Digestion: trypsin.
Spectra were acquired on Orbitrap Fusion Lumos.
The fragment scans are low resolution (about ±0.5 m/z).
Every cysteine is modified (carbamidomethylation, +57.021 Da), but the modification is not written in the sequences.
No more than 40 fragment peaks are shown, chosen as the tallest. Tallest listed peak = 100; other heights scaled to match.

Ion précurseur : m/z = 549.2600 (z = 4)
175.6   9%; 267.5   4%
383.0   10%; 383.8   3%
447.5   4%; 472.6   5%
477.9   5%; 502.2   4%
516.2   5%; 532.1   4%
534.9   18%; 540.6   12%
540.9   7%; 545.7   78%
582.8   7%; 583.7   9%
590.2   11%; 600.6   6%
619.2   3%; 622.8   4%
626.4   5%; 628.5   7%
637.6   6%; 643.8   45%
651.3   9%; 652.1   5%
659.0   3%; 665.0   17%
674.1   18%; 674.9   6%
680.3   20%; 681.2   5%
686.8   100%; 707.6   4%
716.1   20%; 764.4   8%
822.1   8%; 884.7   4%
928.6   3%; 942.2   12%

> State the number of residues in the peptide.
It has 17 residues.

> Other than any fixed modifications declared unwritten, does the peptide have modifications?
No, none to report.

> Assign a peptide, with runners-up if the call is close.
HEERPDEHGYISREFHR (confidence 99%)

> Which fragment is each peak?
383.0 is b(6)++ or y(9)-H2O+++ | 582.8 is y(9)++ | 643.8 is y(15)+++ | 651.3 is y(10)++ | 674.1 is b(16)+++ or b(11)-NH3++ | 686.8 is y(16)+++ | 716.1 is y(11)++ | 822.1 is y(13)++ | 942.2 is b(15)++